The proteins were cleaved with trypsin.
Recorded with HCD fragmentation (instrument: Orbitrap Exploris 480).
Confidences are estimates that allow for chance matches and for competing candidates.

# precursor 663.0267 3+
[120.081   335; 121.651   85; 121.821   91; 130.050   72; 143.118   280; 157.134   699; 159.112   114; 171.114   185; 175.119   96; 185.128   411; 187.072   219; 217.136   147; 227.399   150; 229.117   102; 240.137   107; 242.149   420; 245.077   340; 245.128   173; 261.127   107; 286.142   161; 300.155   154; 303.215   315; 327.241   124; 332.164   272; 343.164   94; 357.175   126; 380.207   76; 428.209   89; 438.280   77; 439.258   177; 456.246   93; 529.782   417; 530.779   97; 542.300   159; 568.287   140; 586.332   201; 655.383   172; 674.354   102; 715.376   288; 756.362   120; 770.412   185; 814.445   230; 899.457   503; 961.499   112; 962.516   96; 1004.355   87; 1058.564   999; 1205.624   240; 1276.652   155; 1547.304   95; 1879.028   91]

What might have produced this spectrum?
ALGLGDIAAFPFVEAPDKR
Probability correct: 99%

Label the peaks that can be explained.
175.12 = y1; 303.22 = y2; 586.33 = y5; 715.38 = y6; 814.45 = y7; 961.50 = y8; 1058.56 = y9; 529.78 = y9 2+; 1205.62 = y10; 1276.65 = y11; 674.35 = y12 2+; 185.13 = b2; 242.15 = b3; 157.13 = a2; 143.12 = int(LG-CO); 171.11 = int(LG); 229.12 = int(DI); 245.13 = int(FP); 300.16 = int(DIA); 357.18 = int(GDIA); 120.08 = immonium F

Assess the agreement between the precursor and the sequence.
The error is +0.4 ppm, given a calculated m/z of 663.0264.